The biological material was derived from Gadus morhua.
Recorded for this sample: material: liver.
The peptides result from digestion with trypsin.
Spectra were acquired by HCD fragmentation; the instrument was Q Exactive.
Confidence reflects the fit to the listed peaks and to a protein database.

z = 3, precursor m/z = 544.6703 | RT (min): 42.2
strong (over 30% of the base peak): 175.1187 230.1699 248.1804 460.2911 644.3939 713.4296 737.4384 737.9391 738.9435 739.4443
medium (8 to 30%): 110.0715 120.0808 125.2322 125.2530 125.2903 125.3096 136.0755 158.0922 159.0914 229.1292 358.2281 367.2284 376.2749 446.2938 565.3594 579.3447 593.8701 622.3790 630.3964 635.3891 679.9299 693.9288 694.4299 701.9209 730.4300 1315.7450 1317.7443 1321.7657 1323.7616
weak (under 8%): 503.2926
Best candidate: [TMT6plex]-GAFGK[TMT6plex]PLGTVAR
How sure: 0.99
Share of listed intensity explained: 36%
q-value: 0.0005
Observed mass: 1630.989 Da
Annotation: F immonium at 120.0808, y1-NH3 at 158.0922, y1 at 175.1187, y2-NH3 at 229.1292, intact tag at 230.1699, b2 at 358.2281, b5(2+) at 460.2911, y5 at 503.2926, b7(2+) at 565.3594, b8(2+) at 593.8701, b9-H2O(2+) at 635.3891, b9(2+) at 644.3939, b10(2+) at 693.9288, b10(2+) iso1 at 694.4299, y7 at 713.4296